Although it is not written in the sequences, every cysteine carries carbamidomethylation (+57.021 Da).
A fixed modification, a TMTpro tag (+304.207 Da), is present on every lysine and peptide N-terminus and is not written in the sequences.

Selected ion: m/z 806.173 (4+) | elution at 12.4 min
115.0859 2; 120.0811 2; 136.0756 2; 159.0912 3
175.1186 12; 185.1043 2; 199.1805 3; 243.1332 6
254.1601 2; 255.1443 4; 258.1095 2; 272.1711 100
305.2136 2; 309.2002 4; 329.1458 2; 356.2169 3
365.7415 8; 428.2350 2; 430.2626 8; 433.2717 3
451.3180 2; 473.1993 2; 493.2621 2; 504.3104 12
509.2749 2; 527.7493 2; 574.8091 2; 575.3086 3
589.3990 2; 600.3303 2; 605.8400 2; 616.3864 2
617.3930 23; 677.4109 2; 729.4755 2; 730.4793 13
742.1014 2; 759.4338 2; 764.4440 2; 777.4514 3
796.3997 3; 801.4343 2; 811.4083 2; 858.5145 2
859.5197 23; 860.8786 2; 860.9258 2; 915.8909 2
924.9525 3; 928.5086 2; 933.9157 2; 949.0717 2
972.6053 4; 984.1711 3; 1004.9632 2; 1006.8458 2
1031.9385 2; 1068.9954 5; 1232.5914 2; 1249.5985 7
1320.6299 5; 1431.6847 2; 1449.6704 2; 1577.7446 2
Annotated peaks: imm F (120.0811); y(1) (175.1186); internal LE (243.1332); y(2)-H2O (254.1601); y(2)-NH3 (255.1443); internal QE (258.1095); y(2) (272.1711); tag ion (305.2136); internal QEA (329.1458); internal LLE (356.2169); b(1) (433.2717); b(2) (504.3104); a(3) (589.3990); b(3) (617.3930); b(4) (730.4793); y(14)++ (796.3997); b(5) (859.5197); y(15)++ (860.9258); y(16)++ (924.9525); b(6) (972.6053); b(24)+++ (984.1711); y(17)++ (1004.9632); y(19)++ (1068.9954); y(11)-H2O (1249.5985)
Rank 1: QALLELLGACQEAPRPHLGEFEADPR
Probability: 99%
Competing matches: none found
Modified residues: only the fixed ones; Molecular formula: C135[13C]7H226N38[15N]2O43S; Share of listed intensity explained: 71%; Protein: UMP-CMP kinase 2, mitochondrial (CMPK2, Q5EBM0); Position in protein: 144-169; Protein's organism: Homo sapiens

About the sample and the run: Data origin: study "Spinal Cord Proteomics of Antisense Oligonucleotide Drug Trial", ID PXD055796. Organism of origin: Homo sapiens. The sample: run type: fraction series; material: spinal cord tissue; extract: high-pH reversed-phase peptide fraction; fraction: 06. The digestion used trypsin. Acquisition: HCD on Orbitrap Astral.